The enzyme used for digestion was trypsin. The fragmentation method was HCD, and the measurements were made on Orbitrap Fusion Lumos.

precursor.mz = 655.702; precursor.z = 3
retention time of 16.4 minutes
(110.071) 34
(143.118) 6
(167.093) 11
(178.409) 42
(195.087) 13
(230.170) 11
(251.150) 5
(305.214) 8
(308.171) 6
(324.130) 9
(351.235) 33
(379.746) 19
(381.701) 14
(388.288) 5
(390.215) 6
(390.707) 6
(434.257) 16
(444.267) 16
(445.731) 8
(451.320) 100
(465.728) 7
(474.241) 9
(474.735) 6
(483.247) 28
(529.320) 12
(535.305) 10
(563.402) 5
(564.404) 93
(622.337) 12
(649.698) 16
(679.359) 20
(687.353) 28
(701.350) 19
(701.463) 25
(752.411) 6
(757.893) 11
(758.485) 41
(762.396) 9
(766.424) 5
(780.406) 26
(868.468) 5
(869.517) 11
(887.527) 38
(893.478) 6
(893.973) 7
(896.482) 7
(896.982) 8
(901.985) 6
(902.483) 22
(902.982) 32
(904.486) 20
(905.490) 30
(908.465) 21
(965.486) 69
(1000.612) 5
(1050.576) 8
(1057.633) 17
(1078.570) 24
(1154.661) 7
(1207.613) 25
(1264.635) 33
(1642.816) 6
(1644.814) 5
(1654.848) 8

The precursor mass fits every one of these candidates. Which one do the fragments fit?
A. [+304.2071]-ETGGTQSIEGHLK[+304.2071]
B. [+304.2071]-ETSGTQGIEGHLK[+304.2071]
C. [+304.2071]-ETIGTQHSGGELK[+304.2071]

Result: B, [+304.2071]-ETSGTQGIEGHLK[+304.2071]. Matched b and y ions: 18 for A, 24 for B and 7 for C.

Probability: 0.99
Peak annotations: 451.320: y1, 564.404: y2, 701.463: y3, 351.235: y3++, 758.485: y4, 379.746: y4++, 887.527: y5, 444.267: y5++, 1000.612: y6, 1057.633: y7, 529.320: y7++, 766.424: y12++, 434.257: b1, 535.305: b2, 622.337: b3, 679.359: b4, 780.406: b5, 908.465: b6, 965.486: b7, 1078.570: b8, 1207.613: b9, 1264.635: b10, 701.350: b11++, 757.893: b12++, 869.517: y5-H2O, 762.396: b5-H2O, 752.411: a5, 1050.576: a8, 649.698: precursor-H2O+++, 167.093: GH-CO internal, 195.087: GH internal, 251.150: HL internal, 308.171: GHL internal, 324.130: EGH internal, 110.071: imm H, 305.214: tag ion